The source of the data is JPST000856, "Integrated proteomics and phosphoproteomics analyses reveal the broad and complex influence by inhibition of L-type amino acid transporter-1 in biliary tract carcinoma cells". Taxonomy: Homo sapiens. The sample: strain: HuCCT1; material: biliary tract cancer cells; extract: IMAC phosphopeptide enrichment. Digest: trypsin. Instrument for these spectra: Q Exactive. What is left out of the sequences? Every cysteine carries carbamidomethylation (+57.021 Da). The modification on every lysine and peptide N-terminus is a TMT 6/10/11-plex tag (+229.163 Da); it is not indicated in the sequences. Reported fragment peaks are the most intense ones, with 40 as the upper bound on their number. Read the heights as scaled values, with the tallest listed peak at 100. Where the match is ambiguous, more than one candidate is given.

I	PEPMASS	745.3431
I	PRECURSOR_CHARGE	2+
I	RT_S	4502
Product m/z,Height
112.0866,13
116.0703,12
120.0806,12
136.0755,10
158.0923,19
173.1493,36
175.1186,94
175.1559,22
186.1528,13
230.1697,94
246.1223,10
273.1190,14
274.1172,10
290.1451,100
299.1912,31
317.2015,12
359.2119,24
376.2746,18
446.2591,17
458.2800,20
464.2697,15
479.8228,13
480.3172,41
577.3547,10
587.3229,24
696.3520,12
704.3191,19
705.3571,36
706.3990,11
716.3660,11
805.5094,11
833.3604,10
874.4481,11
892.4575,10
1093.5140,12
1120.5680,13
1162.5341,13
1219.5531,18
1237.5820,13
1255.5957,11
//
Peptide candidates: {"S(+79.97)FIEGELDDR": "very strong"}
Modified residues: phosphorylation on S1
Molecular formula: C58[13C]4H98N14[15N]O25P
Calculated mass: 1488.6700 Da
Explained intensity: 48%
Precursor neutral mass: 1488.672 Da
Specificity: one end was not made by the enzyme
Order taken from the database: F2-I3, G5-D8
Explained peaks: {"175.1186": "y1", "290.1451": "y2", "704.3191": "y6", "833.3604": "y7", "1093.5140": "y9", "158.0923": "y1-17", "273.1190": "y2-17", "446.2591": "b2-98", "874.4481": "b6-98", "696.3520": "precursor-98^2", "112.0866": "Imm-R-17", "120.0806": "Imm-F", "230.1697": "cleaved tag"}